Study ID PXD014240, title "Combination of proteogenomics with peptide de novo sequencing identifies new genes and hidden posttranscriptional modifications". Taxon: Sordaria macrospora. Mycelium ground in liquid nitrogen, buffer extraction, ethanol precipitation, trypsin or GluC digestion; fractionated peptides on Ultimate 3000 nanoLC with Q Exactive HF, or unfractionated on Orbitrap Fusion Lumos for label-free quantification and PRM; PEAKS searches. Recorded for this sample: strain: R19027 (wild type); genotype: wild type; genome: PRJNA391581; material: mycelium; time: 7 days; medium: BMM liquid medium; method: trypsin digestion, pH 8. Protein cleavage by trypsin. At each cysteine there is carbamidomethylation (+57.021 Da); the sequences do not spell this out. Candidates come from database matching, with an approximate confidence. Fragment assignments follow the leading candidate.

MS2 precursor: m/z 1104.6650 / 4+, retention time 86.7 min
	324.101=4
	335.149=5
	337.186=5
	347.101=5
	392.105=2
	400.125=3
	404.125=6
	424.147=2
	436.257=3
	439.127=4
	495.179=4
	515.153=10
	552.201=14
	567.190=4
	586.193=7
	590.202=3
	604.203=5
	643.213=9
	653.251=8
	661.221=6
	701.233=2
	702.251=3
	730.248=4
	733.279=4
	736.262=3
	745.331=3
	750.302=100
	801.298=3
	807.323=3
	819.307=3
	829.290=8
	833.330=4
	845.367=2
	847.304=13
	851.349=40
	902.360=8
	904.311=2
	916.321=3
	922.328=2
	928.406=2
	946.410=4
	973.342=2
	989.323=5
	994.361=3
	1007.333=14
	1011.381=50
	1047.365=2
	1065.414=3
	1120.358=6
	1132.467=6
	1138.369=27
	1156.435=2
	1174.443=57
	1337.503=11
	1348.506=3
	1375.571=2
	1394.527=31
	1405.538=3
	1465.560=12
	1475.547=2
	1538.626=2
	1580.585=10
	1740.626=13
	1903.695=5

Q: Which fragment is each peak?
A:
- y2, 335.149
- y3, 495.179
- y4, 552.201
- y5, 653.251
- y6, 750.302
- y7, 851.349
- y8, 1011.381
- y9, 1174.443
- y10, 1337.503
- y11, 1394.527
- y12, 1465.560
- y12++, 733.279
- y13, 1580.585
- y14, 1740.626
- y15, 1903.695
- b5, 604.203
- b6, 661.221
- b7, 847.304
- b8, 1007.333
- b9, 1138.369
- b11, 1348.506
- b12, 1405.538
- y7-H2O, 833.330
- y8-NH3, 994.361
- y9-H2O, 1156.435
- b3-H2O, 400.125
- b4-H2O, 515.153
- b5-H2O, 586.193
- b6-H2O, 643.213
- b7-H2O, 829.290
- b8-H2O, 989.323
- b9-H2O, 1120.358
- b13-NH3, 1475.547
- a7, 819.307
- int. YC, 324.101
- int. CDA, 347.101
- int. CCA, 392.105
- int. QCD, 404.125
- int. YCD, 439.127

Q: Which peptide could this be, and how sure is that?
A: EQCDAGWCMPLGSVCCATGEGWYCDAGYYCTPTGCCR (0.99)

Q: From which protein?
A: Uncharacterized protein (SMACR_03324, A0A8S9A071), residues 170 to 206.

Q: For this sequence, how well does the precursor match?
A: Referenced to the computed m/z of 1104.6615, the error is +3.2 ppm.

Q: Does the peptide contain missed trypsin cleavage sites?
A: Zero missed sites.

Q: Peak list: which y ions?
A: y2, y3, y4, y5, y6, y7, y8, y9, y10, y11, y12, y13, y14 and y15.